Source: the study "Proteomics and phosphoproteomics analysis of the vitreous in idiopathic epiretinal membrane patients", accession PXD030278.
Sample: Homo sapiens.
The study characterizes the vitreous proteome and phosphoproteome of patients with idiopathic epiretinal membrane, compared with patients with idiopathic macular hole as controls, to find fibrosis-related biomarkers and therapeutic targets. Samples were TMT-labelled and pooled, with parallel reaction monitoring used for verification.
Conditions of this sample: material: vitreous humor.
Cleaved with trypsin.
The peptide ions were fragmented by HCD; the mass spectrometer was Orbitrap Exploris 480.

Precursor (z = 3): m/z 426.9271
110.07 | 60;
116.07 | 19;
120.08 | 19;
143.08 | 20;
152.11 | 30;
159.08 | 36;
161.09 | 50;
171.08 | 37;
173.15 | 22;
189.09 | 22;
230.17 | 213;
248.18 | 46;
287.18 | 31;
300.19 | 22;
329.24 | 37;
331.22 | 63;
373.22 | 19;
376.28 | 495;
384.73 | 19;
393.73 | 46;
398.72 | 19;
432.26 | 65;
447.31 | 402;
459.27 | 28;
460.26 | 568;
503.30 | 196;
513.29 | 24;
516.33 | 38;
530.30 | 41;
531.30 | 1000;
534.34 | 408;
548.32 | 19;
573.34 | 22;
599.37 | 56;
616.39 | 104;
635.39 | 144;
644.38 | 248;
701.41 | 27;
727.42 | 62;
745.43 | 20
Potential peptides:
1) [+229.1629]-TEALTSAK[+229.1629] [high]
Mods: a TMT 6/10/11-plex tag on the N-terminus and a TMT 6/10/11-plex tag on K8; Chemical formula: C50[13C]8H101N11[15N]2O18; Cleavages seen: 7 of 7; Measured neutral mass: 1277.759 Da
Peak assignments: 159.08 internal-SA, 161.09 internal-TS-CO, 171.08 internal-TS-H2O, 189.09 internal-TS, 230.17 whole tag, 331.22 b1, 376.28 y1, 432.26 a2, 447.31 y2, 460.26 b2, 503.30 a3, 513.29 b3-H2O, 516.33 y3-H2O, 531.30 b3, 534.34 y3, 616.39 a4, 635.39 y4, 644.38 b4, 727.42 b5-H2O, 745.43 b5